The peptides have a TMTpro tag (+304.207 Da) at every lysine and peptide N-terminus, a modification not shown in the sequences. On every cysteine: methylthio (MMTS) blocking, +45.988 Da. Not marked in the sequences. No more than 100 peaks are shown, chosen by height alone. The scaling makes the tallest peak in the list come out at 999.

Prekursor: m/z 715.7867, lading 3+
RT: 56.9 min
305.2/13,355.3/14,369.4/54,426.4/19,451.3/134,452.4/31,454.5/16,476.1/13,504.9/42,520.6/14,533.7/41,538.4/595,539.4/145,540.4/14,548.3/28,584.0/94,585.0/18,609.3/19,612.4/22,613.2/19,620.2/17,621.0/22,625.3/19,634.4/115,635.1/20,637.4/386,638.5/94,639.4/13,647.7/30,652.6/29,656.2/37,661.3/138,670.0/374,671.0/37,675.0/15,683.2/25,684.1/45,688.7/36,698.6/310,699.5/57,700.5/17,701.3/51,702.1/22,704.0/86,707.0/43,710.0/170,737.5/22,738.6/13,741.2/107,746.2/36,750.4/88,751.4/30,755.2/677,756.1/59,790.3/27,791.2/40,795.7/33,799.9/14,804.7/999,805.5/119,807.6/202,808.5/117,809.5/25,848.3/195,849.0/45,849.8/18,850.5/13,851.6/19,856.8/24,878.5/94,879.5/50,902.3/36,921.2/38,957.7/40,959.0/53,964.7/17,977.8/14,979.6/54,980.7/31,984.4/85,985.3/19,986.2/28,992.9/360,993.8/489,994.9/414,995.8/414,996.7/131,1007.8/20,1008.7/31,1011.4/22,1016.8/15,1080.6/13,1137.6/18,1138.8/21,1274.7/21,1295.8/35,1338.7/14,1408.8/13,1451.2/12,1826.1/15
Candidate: KLGTGTTAGLVSK (99%)
Formula: C77[13C]21H172N18[15N]6O27
Backbone bonds with an ion: 10 of 12
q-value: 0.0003
Fragment ions:
b11 2+: 804.7
b10 2+: 755.2
y2: 538.4
y3: 637.4
b8 2+: 670.0
b9 2+: 698.6
y5: 807.6
b12 2+: 848.3
prec-H2O 3+: 710.0
y2 iso1: 539.4
b8-H2O 2+ or b8-NH3 2+: 661.3
y1: 451.3
y5 iso1: 808.5
b7 2+: 634.4
b6 2+: 584.0
y3 iso1: 638.5
y6: 878.5
y4: 750.4
b1 2+: 369.4
y7: 979.6
y6 iso1: 879.5
b4 2+: 504.9
y11: 1295.8
b11-H2O 2+: 795.7
b4: 1008.7
y1 iso1: 452.4
y4 iso1: 751.4
b1: 737.5
b1 iso1: 738.6

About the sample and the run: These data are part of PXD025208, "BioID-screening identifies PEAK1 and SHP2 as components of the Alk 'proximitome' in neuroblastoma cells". The material is from Homo sapiens. Sample details: strain: neuroblastoma cell line expressing inducible ALK-BirA*; material: cells; extract: streptavidin pull-down of biotinylated proteins. Protease: trypsin. Spectra from Orbitrap Fusion Lumos, fragmentation method CID. Expect fragment mass errors of up to 0.5 m/z.